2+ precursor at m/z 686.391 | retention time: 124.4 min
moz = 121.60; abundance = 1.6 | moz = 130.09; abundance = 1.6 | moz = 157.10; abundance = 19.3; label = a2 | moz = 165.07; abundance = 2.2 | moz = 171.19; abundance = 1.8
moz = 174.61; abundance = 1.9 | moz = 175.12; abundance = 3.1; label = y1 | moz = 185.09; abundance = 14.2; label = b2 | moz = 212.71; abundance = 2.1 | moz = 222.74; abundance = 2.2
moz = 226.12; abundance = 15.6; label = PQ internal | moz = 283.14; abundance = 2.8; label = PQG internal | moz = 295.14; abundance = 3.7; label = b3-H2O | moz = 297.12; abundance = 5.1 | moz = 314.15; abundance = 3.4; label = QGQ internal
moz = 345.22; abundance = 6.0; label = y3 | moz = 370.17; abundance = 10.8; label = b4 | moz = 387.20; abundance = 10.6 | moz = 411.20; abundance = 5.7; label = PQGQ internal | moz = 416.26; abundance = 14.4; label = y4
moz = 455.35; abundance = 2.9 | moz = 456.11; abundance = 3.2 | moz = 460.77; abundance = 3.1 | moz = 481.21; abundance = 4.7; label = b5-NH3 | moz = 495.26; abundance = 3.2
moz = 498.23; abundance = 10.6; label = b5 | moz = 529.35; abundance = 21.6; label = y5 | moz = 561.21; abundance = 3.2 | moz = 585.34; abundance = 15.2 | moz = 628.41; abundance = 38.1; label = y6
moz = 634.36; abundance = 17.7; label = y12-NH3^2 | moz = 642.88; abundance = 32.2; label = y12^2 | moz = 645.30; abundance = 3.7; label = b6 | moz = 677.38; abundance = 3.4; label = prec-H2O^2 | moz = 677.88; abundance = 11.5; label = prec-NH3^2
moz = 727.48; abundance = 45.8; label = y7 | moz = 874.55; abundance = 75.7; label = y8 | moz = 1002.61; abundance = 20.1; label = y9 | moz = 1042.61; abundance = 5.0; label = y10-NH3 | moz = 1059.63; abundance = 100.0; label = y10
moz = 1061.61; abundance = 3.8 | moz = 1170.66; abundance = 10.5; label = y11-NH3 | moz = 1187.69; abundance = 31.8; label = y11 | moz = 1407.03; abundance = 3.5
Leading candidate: SPQGQFVVLAGLR (prob. 99%)
Modifications: none
Formula: C62H102N18O17
Share of listed intensity explained: 89%
Backbone bonds with an ion: 11 of 12
Residues the ladder does not order: G11-L12

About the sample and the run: The sample is from Homo sapiens. The sample: run type: fraction series; strain: HEK293; material: cells; dose: 250 µg peptide; fraction: 06. Precursors were fragmented using HCD.